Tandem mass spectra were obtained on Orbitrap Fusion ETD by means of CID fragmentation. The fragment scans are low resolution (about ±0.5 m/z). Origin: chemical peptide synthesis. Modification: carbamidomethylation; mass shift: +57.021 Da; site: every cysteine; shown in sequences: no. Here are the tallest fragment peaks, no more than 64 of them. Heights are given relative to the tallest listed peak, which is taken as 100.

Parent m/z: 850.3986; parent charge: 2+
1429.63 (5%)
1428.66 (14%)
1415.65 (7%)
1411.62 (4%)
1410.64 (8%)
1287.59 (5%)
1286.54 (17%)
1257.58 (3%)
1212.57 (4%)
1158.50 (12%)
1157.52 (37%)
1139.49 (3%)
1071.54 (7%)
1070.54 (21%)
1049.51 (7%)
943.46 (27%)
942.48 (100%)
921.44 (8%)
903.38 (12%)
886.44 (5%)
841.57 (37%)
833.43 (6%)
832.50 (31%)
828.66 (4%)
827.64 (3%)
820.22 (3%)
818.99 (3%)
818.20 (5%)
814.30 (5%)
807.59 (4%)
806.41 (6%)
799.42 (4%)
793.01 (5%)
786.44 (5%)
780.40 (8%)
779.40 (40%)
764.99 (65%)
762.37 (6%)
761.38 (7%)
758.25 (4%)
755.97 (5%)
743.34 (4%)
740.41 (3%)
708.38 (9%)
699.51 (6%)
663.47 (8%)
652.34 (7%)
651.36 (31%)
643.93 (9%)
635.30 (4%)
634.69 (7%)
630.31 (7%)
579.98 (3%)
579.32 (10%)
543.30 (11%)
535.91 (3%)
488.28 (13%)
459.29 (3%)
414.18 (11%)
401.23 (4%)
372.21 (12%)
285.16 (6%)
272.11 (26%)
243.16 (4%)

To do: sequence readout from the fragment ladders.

Precursor: m/z 850.3986; charge: 2+; neutral mass: 1698.783 Da.

y ladder as read from the C-terminus, with water plus a proton (19.018) as the base:
y2 272.11: +253.09 = perhaps P + R (order unknown)
y3 401.23: +129.12 = E
y4 488.28: +87.05 = S
y5 651.36: +163.08 = Y
y6 779.40: +128.04 = K/Q
y7 942.48: +163.08 = Y
y8 1070.54: +128.06 = K/Q
y9 1157.52: +86.98 = S
y10 1286.54: +129.02 = E
y11 1415.65: +129.11 = E
Final y -> MH+: 284.14 = perhaps F + H, or H + M(+15.99), or K/Q + R (order unknown)

b ions in order from the N-terminus, measured from a proton (1.007):
b2 285.16: +284.15 = perhaps F + H, or H + M(+15.99), or K/Q + R (order unknown)
b3 414.18: +129.02 = E
b4 543.30: +129.12 = E
b5 630.31: +87.01 = S
b6 758.25: +127.94 = K/Q
b7 921.44: +163.19 = Y
b8 1049.51: +128.07 = K/Q
b9 1212.57: +163.06 = Y
b11 1428.66: +216.09 = perhaps D + T, or E + S (order unknown)
How far from the last b ion to MH+ minus water? 253.12 = perhaps P + R (order unknown)

Putting the steps together: <284.15>EES(K/Q)Y(K/Q)YSE<253.09>. This is not a full sequence.

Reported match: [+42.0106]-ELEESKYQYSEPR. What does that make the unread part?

[+42.0106]-EL weighs 284.137, for the gap of 284.15.
PR weighs 253.154, for the gap of 253.09.
Total: 1698.774 Da calculated, 1698.783 Da from the precursor.

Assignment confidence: 90%
Peaks accounted for:
y2 272.11
y3 401.23
y4 488.28
y5 651.36
y6 779.40
y7 942.48
y8 1070.54
y8++ 535.91
y9 1157.52
y9++ 579.32
y10 1286.54
y10++ 643.93
y11 1415.65
y11++ 708.38
y12++ 764.99
b2 285.16
b3 414.18
b4 543.30
b5 630.31
b6 758.25
b7 921.44
b8 1049.51
b9 1212.57
b11 1428.66
y6-H2O 761.38
y9-H2O 1139.49
b6-H2O 740.41
b7-H2O 903.38
b11-H2O 1410.64
parent-H2O++ 841.57
y5 isotope 652.34
y6 isotope 780.40
y7 isotope 943.46
y8 isotope 1071.54
y9 isotope 1158.50
y10 isotope 1287.59
b11 isotope 1429.63